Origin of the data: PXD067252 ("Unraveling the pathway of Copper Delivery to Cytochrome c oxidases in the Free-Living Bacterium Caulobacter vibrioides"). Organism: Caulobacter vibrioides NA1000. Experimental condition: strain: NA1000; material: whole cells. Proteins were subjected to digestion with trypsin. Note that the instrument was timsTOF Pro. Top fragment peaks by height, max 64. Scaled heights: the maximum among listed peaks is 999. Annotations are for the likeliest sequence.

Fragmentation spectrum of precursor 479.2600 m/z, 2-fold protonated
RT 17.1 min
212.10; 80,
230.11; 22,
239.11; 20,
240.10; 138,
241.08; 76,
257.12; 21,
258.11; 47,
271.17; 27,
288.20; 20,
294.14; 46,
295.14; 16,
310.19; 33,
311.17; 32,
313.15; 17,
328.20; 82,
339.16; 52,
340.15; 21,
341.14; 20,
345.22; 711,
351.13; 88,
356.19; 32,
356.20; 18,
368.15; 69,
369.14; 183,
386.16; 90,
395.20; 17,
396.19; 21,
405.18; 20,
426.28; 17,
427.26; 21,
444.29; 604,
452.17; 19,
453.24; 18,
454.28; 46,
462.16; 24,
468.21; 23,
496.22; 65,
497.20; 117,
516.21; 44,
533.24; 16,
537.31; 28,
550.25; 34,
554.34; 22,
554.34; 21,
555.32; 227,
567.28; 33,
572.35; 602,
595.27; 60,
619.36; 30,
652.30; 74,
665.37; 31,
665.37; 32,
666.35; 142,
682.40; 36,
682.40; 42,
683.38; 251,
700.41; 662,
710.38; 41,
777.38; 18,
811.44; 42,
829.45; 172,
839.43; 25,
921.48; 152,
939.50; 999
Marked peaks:
* 288.20 = y2
* 345.22 = y3
* 444.29 = y4
* 572.35 = y5
* 700.41 = y6
* 829.45 = y7
* 258.11 = b2
* 386.16 = b3
* 271.17 = y2-NH3
* 328.20 = y3-NH3
* 426.28 = y4-H2O
* 427.26 = y4-NH3
* 555.32 = y5-NH3
* 683.38 = y6-NH3
* 811.44 = y7-H2O
* 240.10 = b2-H2O
* 241.08 = b2-NH3
* 368.15 = b3-H2O
* 369.14 = b3-NH3
* 496.22 = b4-H2O
* 497.20 = b4-NH3
* 652.30 = b6-H2O
* 230.11 = a2
* 257.12 = internal QQ
Best match: QEQQVGLR, 0.99
Modified residues: none; Theoretical neutral mass: 956.5039 Da; Precursor mass error: +1.6 ppm; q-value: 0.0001